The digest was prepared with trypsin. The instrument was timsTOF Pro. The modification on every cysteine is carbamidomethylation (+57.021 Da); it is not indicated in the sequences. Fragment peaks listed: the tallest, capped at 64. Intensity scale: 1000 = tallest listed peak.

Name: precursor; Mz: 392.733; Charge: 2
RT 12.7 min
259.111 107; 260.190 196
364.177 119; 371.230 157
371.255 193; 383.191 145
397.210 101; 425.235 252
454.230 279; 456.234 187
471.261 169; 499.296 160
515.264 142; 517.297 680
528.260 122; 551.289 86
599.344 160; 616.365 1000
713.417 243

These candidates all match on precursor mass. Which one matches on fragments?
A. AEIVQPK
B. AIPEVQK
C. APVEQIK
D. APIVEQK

C, i.e. APVEQIK.

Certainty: 0.99
Interpreted peaks:
- 371.230: y3-NH3
- 397.210: b4
- 454.230: internal-PVEQ
- 499.296: y4-H2O
- 517.297: y4
- 599.344: y5-NH3
- 616.365: y5
- 713.417: y6